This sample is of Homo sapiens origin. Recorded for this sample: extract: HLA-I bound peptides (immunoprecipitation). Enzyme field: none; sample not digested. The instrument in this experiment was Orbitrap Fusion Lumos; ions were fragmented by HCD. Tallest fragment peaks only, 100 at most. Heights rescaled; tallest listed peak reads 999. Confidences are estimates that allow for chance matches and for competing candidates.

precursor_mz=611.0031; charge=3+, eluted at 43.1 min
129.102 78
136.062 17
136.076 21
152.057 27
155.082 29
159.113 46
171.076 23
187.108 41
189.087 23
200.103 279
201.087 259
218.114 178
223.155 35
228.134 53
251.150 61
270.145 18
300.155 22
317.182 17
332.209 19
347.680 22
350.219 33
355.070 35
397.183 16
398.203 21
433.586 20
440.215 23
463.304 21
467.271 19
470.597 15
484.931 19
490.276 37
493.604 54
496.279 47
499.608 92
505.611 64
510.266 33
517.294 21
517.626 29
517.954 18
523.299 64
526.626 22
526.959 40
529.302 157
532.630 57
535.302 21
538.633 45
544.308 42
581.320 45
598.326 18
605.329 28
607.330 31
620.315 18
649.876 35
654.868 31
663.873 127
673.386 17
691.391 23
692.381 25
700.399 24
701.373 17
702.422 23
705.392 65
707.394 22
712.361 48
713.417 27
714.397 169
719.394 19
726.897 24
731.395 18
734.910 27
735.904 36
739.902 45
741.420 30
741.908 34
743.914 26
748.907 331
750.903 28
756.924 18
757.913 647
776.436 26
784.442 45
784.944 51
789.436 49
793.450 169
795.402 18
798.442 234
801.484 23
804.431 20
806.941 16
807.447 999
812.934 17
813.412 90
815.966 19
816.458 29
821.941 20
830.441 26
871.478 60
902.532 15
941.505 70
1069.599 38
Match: (-17.03)-QERITTTKKGSITSVQA, probability 99%
Modifications: cyclisation to pyroglutamate on the N-terminus
Elemental formula: C77H135N23O28
Monoisotopic mass: 1829.9847 Da
Error: +1.5 ppm
Matched intensity: 63%
Backbone bonds with an ion: 12 of 16
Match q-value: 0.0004
Protein match: ATP synthase F(1) complex subunit beta, mitochondrial (ATP5F1B, P06576)
Protein positions: 343-359
Organism: Homo sapiens
Measured neutral mass: 1829.987 Da
Assigned peaks: 807.45 b15++, 757.91 b14++, 748.91 b14-H2O++, 200.10 y2-H2O, 201.09 y2-NH3, 798.44 b15-H2O++, 218.11 y2, 714.40 b13++, 663.87 b12++, 813.41 b7, 941.51 b8, 705.39 b13-H2O++, 871.48 b16++, 228.13 internal VQ, 712.36 b6, 159.11 internal SV-CO, 187.11 internal SV, 1069.60 b9, 510.27 b4, 654.87 b12-H2O++, 607.33 b11++, 605.33 precursor-NH3+++, 171.08 internal TS-H2O, 189.09 internal TS, 347.68 b6-H2O++, 300.16 y3-NH3, 398.20 b7-H2O++, 535.30 b9++, 795.40 b7-H2O, 598.33 b11-H2O++, 317.18 y3, 397.18 b3